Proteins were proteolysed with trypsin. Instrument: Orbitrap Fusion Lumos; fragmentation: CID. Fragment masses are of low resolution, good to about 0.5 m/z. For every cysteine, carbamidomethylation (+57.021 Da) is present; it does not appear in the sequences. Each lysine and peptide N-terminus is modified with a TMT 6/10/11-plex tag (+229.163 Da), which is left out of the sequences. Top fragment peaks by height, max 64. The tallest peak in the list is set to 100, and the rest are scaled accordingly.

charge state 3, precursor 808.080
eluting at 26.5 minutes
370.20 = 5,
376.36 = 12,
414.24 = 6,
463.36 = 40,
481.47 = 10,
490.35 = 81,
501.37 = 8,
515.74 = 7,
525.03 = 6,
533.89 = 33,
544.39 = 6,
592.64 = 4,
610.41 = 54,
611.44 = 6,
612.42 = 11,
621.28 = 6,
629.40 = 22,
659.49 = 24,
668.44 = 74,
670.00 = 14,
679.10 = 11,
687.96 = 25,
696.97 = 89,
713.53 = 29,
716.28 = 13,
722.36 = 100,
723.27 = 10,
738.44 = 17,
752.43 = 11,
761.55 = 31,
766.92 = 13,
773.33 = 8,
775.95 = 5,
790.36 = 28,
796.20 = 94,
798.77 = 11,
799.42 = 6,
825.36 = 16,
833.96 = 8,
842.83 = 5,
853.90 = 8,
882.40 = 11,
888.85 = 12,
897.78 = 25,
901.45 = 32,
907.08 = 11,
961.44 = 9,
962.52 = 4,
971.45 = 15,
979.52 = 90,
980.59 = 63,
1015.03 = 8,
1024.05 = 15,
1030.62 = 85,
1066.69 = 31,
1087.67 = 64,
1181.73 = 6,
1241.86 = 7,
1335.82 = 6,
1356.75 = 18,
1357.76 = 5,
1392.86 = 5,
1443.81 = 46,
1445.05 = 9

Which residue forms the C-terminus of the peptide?
Lysine (K).

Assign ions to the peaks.
y1 = 376.36 | y2 = 463.36 | y7++ = 490.35 | b3 = 501.37 | y8++ = 533.89 | y3 = 610.41 | b4-NH3 or b11-H2O++ = 612.42 | b11++ = 621.28 | b4 = 629.40 | y11-H2O++ = 659.49 | y11++ = 668.44 | b12-H2O++ = 670.00 | b12++ = 679.10 | y12-H2O++ = 687.96 | y12++ = 696.97 | b13-H2O++ = 713.53 | b5 = 716.28 | b13++ = 722.36 | y4 = 738.44 | y13-H2O++ = 752.43 | y13++ = 761.55 | b6 = 773.33 | b15-H2O++ = 790.36 | b15++ = 799.42 | y5 or y14++ = 825.36 | b16-H2O++ = 833.96 | b16++ = 842.83 | y15++ = 853.90 | y6 = 882.40 | y16++ = 897.78 | b7 = 901.45 | b17++ = 907.08 | y17++ or y7-H2O = 961.44 | b18-H2O++ = 971.45 | y7 = 979.52 | b19-H2O++ = 1015.03 | b19++ = 1024.05 | b8 = 1030.62 | y8 = 1066.69 | b9 = 1087.67 | y9 = 1181.73 | b11 = 1241.86 | y11 = 1335.82 | b12 = 1356.75 | b12 isotope = 1357.76 | y12 = 1392.86 | b13 = 1443.81

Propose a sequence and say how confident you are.
ASLQSGQEGPGDSPGSQFSK, probability 0.99

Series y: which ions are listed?
y1, y2, y3, y4, y6, y7, y8, y9, y11, y12, y13, y15 and y16.